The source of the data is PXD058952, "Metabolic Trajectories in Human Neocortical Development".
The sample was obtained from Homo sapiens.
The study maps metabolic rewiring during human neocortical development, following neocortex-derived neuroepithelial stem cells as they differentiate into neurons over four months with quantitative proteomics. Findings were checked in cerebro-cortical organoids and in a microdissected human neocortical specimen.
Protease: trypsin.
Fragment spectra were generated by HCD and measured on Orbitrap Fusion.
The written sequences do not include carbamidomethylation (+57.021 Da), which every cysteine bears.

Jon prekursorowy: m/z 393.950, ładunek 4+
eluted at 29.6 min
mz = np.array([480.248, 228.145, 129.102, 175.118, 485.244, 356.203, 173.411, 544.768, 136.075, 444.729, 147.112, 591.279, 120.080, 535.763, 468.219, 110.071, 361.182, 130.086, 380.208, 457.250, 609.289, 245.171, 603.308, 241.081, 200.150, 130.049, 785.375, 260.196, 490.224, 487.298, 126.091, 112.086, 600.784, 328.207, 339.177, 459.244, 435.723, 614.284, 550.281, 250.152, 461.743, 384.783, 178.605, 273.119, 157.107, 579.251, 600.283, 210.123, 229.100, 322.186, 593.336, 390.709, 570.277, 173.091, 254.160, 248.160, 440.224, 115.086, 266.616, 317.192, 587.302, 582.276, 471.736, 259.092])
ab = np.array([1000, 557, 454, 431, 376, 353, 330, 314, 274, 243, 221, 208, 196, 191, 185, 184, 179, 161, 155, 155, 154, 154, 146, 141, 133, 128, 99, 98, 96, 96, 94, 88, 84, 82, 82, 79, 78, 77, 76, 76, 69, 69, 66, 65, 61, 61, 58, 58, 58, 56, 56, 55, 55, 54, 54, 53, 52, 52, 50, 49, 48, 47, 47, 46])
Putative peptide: RAQEEAERLEADR
How sure: confident
Modified residues: none
Bonds covered: 10 of 12
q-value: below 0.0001
Observed mass: 1571.771 Da
Order not fixed by the main ion series: R1-A2, A11-D12
Peak assignments:
- imm(R-NH3), 112.09
- y1-H2O, 157.11
- y1, 175.12
- b3++, 178.61
- a2, 200.15
- b2, 228.15
- EE-H2O internal, 241.08
- EE internal, 259.09
- y2-NH3, 273.12
- a3, 328.21
- b3-NH3, 339.18
- b3, 356.20
- y3, 361.18
- y6++, 380.21
- y7-H2O++, 435.72
- y7++, 444.73
- a4, 457.25
- b4-NH3, 468.22
- y8-NH3++, 471.74
- y8++, 480.25
- b4, 485.24
- y4, 490.22
- y9-H2O++, 535.76
- y9++, 544.77
- y10-H2O++, 600.28
- y10-H2O++ 13C, 600.78
- y5, 603.31
- y10++, 609.29
- b5, 614.28